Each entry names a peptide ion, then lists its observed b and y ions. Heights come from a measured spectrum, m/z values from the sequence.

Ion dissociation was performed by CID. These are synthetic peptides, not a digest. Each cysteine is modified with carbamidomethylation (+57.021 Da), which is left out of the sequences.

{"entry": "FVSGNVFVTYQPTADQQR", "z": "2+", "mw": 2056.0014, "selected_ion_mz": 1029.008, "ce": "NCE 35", "msms": {"303.178": [1, "y2"], "334.176": [1, "b3"], "391.198": [1, "b4"], "431.236": [5, "y3"], "505.241": [2, "b5"], "546.263": [6, "y4"], "604.289": [9, "y10++"], "604.309": [9, "b6"], "617.300": [5, "y5"], "653.823": [1, "y11++"], "718.348": [2, "y6"], "727.357": [1, "y12++"], "751.377": [7, "b7"], "776.891": [1, "y13++"], "815.401": [100, "y7"], "850.446": [17, "b8"], "862.424": [2, "y15++"], "905.940": [9, "y16++"], "943.459": [36, "y8"], "951.493": [6, "b9"], "955.474": [1, "y17++"], "1106.522": [24, "y9"], "1114.557": [12, "b10"], "1207.570": [70, "y10"], "1242.615": [30, "b11"], "1306.639": [24, "y11"], "1339.668": [1, "b12"], "1440.716": [2, "b13"], "1453.707": [31, "y12"], "1511.753": [3, "b14"], "1552.775": [4, "y13"], "1626.780": [2, "b15"], "1666.818": [1, "y14"], "1723.840": [1, "y15"], "1754.838": [1, "b16"], "1810.872": [1, "y16"], "1882.897": [1, "b17"], "1909.940": [1, "y17"]}}

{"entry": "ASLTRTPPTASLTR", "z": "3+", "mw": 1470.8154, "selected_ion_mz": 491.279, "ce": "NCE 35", "msms": {"159.076": [12, "b2"], "175.119": [3, "y1"], "195.129": [1, "y3++"], "238.645": [1, "y4++"], "265.158": [3, "b5++"], "272.160": [4, "b3"], "274.164": [3, "y5++"], "276.167": [9, "y2"], "315.682": [14, "b6++"], "324.687": [1, "y6++"], "364.208": [32, "b7++"], "373.208": [9, "b4"], "373.214": [9, "y7++"], "389.251": [11, "y3"], "412.735": [80, "b8++"], "421.740": [97, "y8++"], "463.259": [43, "b9++"], "472.264": [22, "y9++"], "476.283": [63, "y4"], "498.777": [10, "b10++"], "529.309": [16, "b5"], "542.293": [12, "b11++"], "547.320": [18, "y5"], "550.315": [12, "y10++"], "598.835": [5, "b12++"], "600.838": [28, "y11++"], "630.357": [80, "b6"], "648.367": [100, "y6"], "649.359": [87, "b13++"], "657.380": [72, "y12++"], "727.410": [25, "b7"], "745.420": [20, "y7"], "824.462": [9, "b8"], "842.473": [4, "y8"], "925.510": [3, "b9"], "943.521": [1, "y9"], "996.547": [1, "b10"], "1083.579": [1, "b11"]}}

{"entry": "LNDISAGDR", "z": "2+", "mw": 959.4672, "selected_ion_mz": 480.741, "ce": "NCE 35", "msms": {"175.119": [3, "y1"], "228.134": [17, "b2"], "253.122": [1, "y5++"], "290.146": [1, "y2"], "343.161": [30, "b3"], "347.167": [16, "y3"], "367.177": [1, "y7++"], "418.204": [19, "y4"], "424.199": [2, "y8++"], "456.245": [25, "b4"], "505.237": [100, "y5"], "543.277": [5, "b5"], "614.314": [5, "b6"], "618.321": [23, "y6"], "671.336": [1, "b7"], "733.348": [53, "y7"], "786.363": [2, "b8"], "847.390": [7, "y8"]}}

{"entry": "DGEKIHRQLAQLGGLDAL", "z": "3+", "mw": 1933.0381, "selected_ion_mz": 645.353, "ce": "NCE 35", "msms": {"203.139": [2, "y2"], "272.142": [1, "b5++"], "302.098": [1, "b3"], "318.166": [1, "y3"], "340.672": [1, "b6++"], "430.193": [1, "b4"], "431.250": [1, "y4"], "482.752": [1, "b8++"], "488.271": [2, "y5"], "543.277": [1, "b5"], "545.293": [4, "y6"], "574.812": [3, "b10++"], "627.862": [10, "y12++"], "638.841": [1, "b11++"], "658.377": [2, "y7"], "680.336": [1, "b6"], "695.383": [16, "b12++"], "696.391": [4, "y13++"], "723.894": [9, "b13++"], "752.405": [16, "b14++"], "752.933": [16, "y14++"], "786.436": [2, "y8"], "808.947": [29, "b15++"], "816.981": [2, "y15++"], "836.437": [1, "b7"], "857.473": [4, "y9"], "866.460": [84, "b16++"], "881.502": [1, "y16++"], "901.979": [100, "b17++"], "964.496": [1, "b8"], "970.557": [1, "y10"], "1077.580": [1, "b9"], "1098.615": [1, "y11"], "1148.617": [1, "b10"], "1254.716": [1, "y12"], "1276.676": [1, "b11"], "1389.760": [1, "b12"], "1391.775": [1, "y13"]}}

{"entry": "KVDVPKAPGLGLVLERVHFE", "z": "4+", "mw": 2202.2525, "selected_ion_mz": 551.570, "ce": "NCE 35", "msms": {"172.102": [1, "b3++"], "221.637": [1, "b4++"], "223.143": [1, "b6+++"], "228.171": [1, "b2"], "266.132": [1, "y4++"], "270.163": [1, "b5++"], "279.173": [2, "b8+++"], "295.129": [13, "y2"], "298.180": [1, "b9+++"], "310.500": [1, "y7+++"], "334.211": [2, "b6++"], "343.198": [4, "b3"], "343.522": [4, "y8+++"], "344.182": [3, "y5++"], "354.882": [1, "b11+++"], "369.729": [7, "b7++"], "381.217": [1, "y9+++"], "392.576": [1, "b12+++"], "400.224": [1, "y10+++"], "408.704": [1, "y6++"], "418.255": [1, "b8++"], "425.599": [5, "b13+++"], "432.188": [5, "y3"], "442.266": [12, "b4"], "446.766": [3, "b9++"], "456.926": [1, "y12+++"], "463.294": [1, "b14+++"], "465.246": [4, "y7++"], "503.308": [2, "b10++"], "506.308": [1, "b15+++"], "531.256": [2, "y4"], "539.319": [4, "b5"], "555.654": [1, "y15+++"], "558.342": [3, "b16+++"], "571.322": [1, "y9++"], "588.361": [37, "b12++"], "591.365": [7, "b17+++"], "599.833": [11, "y10++"], "637.051": [14, "b18+++"], "637.895": [33, "b13++"], "656.375": [7, "y11++"], "659.370": [32, "y18+++"], "667.414": [16, "b6"], "684.885": [29, "y12++"], "686.074": [13, "b19+++"], "687.357": [10, "y5"], "692.393": [32, "y19+++"], "694.437": [2, "b14++"], "733.412": [100, "y13++"], "738.451": [17, "b7"], "758.958": [2, "b15++"], "768.930": [25, "y14++"], "816.400": [5, "y6"], "832.978": [2, "y15++"], "835.504": [1, "b8"], "837.009": [1, "b16++"], "881.504": [9, "y16++"], "886.543": [12, "b17++"], "892.525": [1, "b9"], "929.484": [6, "y7"], "988.552": [1, "y18++"], "1005.609": [1, "b10"], "1028.552": [2, "y8"], "1028.607": [2, "b19++"], "1062.631": [1, "b11"], "1141.636": [1, "y9"], "1175.715": [1, "b12"], "1198.658": [1, "y10"], "1311.742": [1, "y11"], "1368.763": [1, "y12"], "1465.816": [1, "y13"], "1536.853": [1, "y14"]}}

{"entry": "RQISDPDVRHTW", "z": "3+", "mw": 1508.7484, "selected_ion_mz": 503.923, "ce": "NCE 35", "msms": {"199.629": [1, "b3++"], "205.097": [2, "y1"], "222.106": [1, "y3++"], "243.145": [1, "b4++"], "285.167": [1, "b2"], "300.156": [1, "y4++"], "300.659": [1, "b5++"], "306.145": [4, "y2"], "349.185": [1, "b6++"], "349.690": [21, "y5++"], "398.251": [1, "b3"], "407.204": [1, "y6++"], "443.204": [1, "y3"], "455.730": [100, "y7++"], "456.233": [100, "b8++"], "485.283": [1, "b4"], "513.244": [1, "y8++"], "534.283": [1, "b9++"], "556.760": [1, "y9++"], "599.305": [1, "y4"], "600.310": [59, "b5"], "602.813": [5, "b10++"], "613.302": [1, "y10++"], "653.337": [4, "b11++"], "677.331": [1, "y11++"], "697.363": [1, "b6"], "698.373": [2, "y5"], "812.390": [12, "b7"], "813.400": [5, "y6"], "910.453": [1, "y7"], "911.458": [1, "b8"], "1025.480": [1, "y8"], "1067.559": [1, "b9"], "1112.512": [1, "y9"]}}

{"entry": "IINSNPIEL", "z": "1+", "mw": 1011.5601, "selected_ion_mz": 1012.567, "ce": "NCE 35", "msms": {"341.218": [4, "b3"], "374.229": [1, "y3"], "428.250": [1, "b4"], "471.281": [49, "y4"], "542.293": [26, "b5"], "585.324": [9, "y5"], "639.346": [8, "b6"], "672.356": [5, "y6"], "752.430": [28, "b7"], "786.399": [12, "y7"], "881.473": [100, "b8"], "899.483": [2, "y8"]}}

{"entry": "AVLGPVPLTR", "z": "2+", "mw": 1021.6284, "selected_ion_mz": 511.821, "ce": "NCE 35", "msms": {"171.113": [7, "b2"], "175.119": [1, "y1"], "276.167": [1, "y2"], "284.197": [8, "b3"], "293.190": [1, "y5++"], "341.218": [28, "b4"], "341.716": [28, "y6++"], "370.227": [4, "y7++"], "389.251": [1, "y3"], "426.769": [100, "y8++"], "438.271": [1, "b5"], "476.303": [1, "y9++"], "486.303": [17, "y4"], "537.340": [9, "b6"], "585.372": [1, "y5"], "634.392": [1, "b7"], "682.425": [46, "y6"], "739.446": [40, "y7"], "747.476": [1, "b8"], "848.524": [1, "b9"], "852.530": [17, "y8"], "951.599": [1, "y9"]}}

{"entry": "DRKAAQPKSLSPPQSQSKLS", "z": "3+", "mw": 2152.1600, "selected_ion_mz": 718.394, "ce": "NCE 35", "msms": {"219.134": [1, "y2"], "236.137": [1, "b4++"], "272.135": [3, "b2"], "325.179": [1, "y6++"], "335.685": [1, "b6++"], "347.229": [4, "y3"], "384.212": [4, "b7++"], "389.209": [1, "y7++"], "400.230": [2, "b3"], "434.261": [16, "y4"], "437.735": [2, "y8++"], "448.259": [33, "b8++"], "471.267": [3, "b4"], "486.261": [32, "y9++"], "491.775": [14, "b9++"], "529.777": [3, "y10++"], "542.305": [8, "b5"], "548.317": [40, "b10++"], "562.320": [5, "y5"], "586.320": [1, "y11++"], "591.833": [100, "b11++"], "640.359": [23, "b12++"], "649.352": [10, "y6"], "670.363": [69, "b6"], "688.886": [3, "b13++"], "693.883": [4, "y13++"], "742.409": [17, "y14++"], "767.416": [3, "b7"], "777.410": [2, "y7"], "806.439": [1, "y15++"], "841.957": [3, "y16++"], "860.460": [65, "b16++"], "874.463": [15, "y8"], "877.476": [4, "y17++"], "895.511": [40, "b8"], "903.977": [67, "b17++"], "941.523": [14, "y18++"], "968.024": [56, "b18++"], "971.516": [96, "y9"], "982.543": [3, "b9"], "1019.574": [1, "y19++"], "1024.566": [1, "b19++"], "1058.548": [26, "y10"], "1095.627": [3, "b10"], "1171.632": [9, "y11"], "1182.659": [10, "b11"], "1258.664": [17, "y12"], "1279.712": [1, "b12"], "1376.765": [1, "b13"], "1386.759": [1, "y13"], "1483.812": [1, "y14"], "1504.823": [1, "b14"]}}